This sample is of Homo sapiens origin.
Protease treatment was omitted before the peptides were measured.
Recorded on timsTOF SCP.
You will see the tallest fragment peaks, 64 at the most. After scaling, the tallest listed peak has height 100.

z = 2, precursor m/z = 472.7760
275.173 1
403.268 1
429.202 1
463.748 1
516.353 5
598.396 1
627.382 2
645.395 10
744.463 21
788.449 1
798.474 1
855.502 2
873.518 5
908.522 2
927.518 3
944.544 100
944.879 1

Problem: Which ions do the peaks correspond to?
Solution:
m/z 275.173: y3 +KGA
m/z 403.268: y4 +K
m/z 516.353: y5 +L
m/z 645.395: y6 +E
m/z 744.463: y7 +V
m/z 873.518: y8 +E
m/z 429.202: b4
m/z 798.474: b7 +LKK
m/z 855.502: b8 +G
m/z 627.382: y6-H2O
m/z 944.544: prec

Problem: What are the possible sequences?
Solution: AEVELKKGA - 99%